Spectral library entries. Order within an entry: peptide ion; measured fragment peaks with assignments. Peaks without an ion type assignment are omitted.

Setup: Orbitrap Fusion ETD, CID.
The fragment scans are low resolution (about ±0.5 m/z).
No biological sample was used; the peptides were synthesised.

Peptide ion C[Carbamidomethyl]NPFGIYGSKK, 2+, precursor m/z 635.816
-----
  997.59, 36 = y9 iso1
  996.59, 100 = y9
  753.44, 6 = y7 iso1
  752.48, 17 = y7
  672.39, 7 = b6-17
  626.63, 58 = parent-18^2
  582.36, 17 = y5
  576.38, 7 = b5
  559.28, 8 = b5-17
  498.97, 19 = y9^2
  419.28, 8 = y4
  348.32, 11 = y6^2
  275.13, 16 = b2
  258.05, 8 = b2-17
-----
Estimated confidence: 0.99

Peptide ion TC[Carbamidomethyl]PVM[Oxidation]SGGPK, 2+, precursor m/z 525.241
-----
  789.41, 31 = y8 iso1
  788.44, 100 = y8
  691.32, 2 = y7
  516.07, 17 = parent-18^2
  474.88, 2 = y9^2
  394.80, 13 = y8^2
  262.08, 30 = b2
  234.19, 2 = a2
  227.06, 8 = y2-17
-----
Estimated confidence: 0.99